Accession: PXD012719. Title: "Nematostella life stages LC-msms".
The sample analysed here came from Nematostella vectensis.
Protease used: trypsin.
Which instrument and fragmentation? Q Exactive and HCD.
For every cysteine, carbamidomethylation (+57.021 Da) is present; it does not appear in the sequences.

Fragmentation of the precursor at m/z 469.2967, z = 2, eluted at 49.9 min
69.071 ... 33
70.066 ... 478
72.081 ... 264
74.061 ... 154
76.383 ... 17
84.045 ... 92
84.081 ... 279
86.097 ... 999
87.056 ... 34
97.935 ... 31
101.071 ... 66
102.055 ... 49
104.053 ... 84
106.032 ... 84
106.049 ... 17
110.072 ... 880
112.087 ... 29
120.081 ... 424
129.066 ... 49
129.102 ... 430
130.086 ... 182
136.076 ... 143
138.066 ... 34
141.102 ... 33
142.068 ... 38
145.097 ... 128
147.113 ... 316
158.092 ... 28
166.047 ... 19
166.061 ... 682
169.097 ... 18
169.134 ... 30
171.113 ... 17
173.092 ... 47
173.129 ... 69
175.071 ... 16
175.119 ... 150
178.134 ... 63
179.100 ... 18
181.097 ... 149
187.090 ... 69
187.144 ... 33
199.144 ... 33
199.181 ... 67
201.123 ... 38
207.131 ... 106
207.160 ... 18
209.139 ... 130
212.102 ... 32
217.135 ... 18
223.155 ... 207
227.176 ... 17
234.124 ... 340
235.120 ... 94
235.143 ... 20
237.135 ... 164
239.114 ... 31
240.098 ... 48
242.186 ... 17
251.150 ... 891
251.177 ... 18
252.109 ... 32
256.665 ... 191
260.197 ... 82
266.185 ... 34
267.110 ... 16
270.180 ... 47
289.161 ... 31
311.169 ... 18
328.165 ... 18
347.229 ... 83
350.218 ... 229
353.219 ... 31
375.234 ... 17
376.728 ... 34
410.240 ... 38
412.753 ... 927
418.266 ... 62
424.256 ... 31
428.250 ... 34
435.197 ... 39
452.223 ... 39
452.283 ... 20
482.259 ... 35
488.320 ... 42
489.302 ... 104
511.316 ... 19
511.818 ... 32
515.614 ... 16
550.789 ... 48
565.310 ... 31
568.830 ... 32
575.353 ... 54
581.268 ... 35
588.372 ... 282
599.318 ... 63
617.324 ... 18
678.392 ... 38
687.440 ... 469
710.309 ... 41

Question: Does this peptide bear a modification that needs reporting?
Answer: The answer is no.

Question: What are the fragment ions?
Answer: 147.11 (y1), 260.20 (y2), 347.23 (y3), 418.27 (y4), 489.30 (y5), 588.37 (y6), 687.44 (y7), 412.75 (y8++), 251.15 (b2), 350.22 (b3), 678.39 (b7), 129.10 (y1-H2O), 130.09 (y1-NH3), 242.19 (y2-H2O), 201.12 (y4-NH3++), 223.16 (a2), 171.11 (internal VA), 199.14 (internal VV), 209.14 (internal HV-CO), 237.14 (internal HV), 270.18 (internal VVA), 72.08 (immonium V), 84.08 (immonium K-NH3), 86.10 (immonium L/I), 110.07 (immonium H)

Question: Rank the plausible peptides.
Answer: IHVVAASLK (99%)

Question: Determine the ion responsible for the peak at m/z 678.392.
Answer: The annotation at m/z 678.392 is b7, which stands for the first 7 residues (IHVVAAS), charge 1+.